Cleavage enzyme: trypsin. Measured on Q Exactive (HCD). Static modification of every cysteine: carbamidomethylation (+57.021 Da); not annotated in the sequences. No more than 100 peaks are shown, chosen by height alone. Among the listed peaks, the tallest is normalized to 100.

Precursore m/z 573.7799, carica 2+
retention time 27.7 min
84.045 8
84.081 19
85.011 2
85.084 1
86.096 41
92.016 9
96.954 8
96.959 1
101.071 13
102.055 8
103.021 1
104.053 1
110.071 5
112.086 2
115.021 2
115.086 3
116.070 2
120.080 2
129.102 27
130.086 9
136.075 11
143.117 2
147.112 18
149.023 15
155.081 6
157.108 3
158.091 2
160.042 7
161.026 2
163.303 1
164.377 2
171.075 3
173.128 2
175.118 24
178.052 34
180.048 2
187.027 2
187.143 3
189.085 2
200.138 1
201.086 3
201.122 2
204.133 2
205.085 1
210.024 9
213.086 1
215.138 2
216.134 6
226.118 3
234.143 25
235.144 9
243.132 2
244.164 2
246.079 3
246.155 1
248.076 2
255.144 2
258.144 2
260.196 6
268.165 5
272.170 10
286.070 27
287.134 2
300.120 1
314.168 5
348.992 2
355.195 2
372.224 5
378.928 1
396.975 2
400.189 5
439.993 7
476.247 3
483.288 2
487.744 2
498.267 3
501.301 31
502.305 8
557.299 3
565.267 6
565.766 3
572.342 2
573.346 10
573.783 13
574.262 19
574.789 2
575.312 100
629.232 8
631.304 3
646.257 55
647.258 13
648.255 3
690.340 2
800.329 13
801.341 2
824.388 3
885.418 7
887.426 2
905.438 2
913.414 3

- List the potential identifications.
  RQDMDPGLSK - secure

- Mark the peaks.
  y_1 at 147.11 | y_2 at 234.14 | y_5 at 501.30 | b_3 at 400.19 | b_5 at 646.26 | b_7 at 800.33 | b_8 at 913.41 | y_1-H2O at 129.10 | y_1-NH3 at 130.09 | y_2-H2O at 216.13 | y_5-H2O at 483.29 | b_5-NH3 at 629.23 | a_8 at 885.42 | p-NH3^2+ at 565.27 | internal-GLS at 258.14 | internal-PGL at 268.17 | internal-PGLS at 355.20 | imm(Q-NH3) at 84.05 | imm(K-NH3) at 84.08 | imm(L/I) at 86.10 | imm(Q) at 101.07 | imm(M) at 104.05 | imm(R-NH3) at 112.09 | imm(K-NH3) 13C at 85.08 | y_2 13C at 235.14 | y_5 13C at 502.31 | p-NH3^2+ 13C at 565.77 | b_5 13C at 647.26 | b_5 13C2 at 648.26

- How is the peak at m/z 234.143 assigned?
  Peak at m/z 234.143, assigned y_2: the last 2 residues (SK), charge 1+.

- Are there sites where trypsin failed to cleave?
  1, located after R1.

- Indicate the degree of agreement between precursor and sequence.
  Computed m/z 573.7822, giving -4.1 ppm error.

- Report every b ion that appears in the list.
  b3, b5, b7 and b8.